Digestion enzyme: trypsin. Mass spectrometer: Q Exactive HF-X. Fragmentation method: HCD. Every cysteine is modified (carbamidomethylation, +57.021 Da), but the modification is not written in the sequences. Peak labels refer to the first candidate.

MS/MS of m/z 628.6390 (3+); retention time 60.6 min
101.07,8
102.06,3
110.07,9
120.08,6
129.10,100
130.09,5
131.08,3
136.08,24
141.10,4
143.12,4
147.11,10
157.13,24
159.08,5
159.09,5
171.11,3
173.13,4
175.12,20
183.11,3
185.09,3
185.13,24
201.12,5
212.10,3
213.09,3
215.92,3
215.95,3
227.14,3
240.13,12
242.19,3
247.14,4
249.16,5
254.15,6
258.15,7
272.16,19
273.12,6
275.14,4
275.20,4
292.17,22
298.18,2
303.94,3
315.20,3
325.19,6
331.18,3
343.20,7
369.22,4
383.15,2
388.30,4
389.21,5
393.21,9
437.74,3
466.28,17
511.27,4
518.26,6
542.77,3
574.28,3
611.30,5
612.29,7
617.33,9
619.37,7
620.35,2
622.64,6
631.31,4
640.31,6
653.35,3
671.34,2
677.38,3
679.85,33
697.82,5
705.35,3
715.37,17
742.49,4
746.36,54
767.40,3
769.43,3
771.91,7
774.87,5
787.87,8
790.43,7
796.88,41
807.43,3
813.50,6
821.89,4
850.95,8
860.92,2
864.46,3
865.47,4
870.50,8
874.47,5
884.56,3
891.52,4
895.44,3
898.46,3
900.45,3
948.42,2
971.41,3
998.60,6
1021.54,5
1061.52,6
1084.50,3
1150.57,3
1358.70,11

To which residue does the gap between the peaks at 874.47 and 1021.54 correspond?
Spacing 147.07 -> phenylalanine (F), residue mass 147.07.

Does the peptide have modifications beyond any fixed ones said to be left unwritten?
No modification to report.

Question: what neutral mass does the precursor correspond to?
Using (m/z − 1.00728) × 3, the mass is 1882.895 Da.

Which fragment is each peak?
- 175.12: y(1)
- 389.21: y(3)
- 518.26: y(4)
- 617.33: y(5)
- 874.47: y(7)
- 437.74: y(7)(2+)
- 1021.54: y(8)
- 511.27: y(8)(2+)
- 1150.57: y(9)
- 640.31: y(10)(2+)
- 697.82: y(11)(2+)
- 796.88: y(13)(2+)
- 860.92: y(14)(2+)
- 574.28: y(14)(3+)
- 292.17: b(2)
- 393.21: b(3)
- 273.12: y(2)-NH3
- 631.31: y(10)-H2O(2+)
- 787.87: y(13)-H2O(2+)
- 275.14: b(2)-NH3
- 622.64: parent-H2O(3+)
- 102.06: immonium E
- 120.08: immonium F
- 136.08: immonium Y

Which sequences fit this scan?
YKTPDEEFKEVEVDR (confidence 0.99)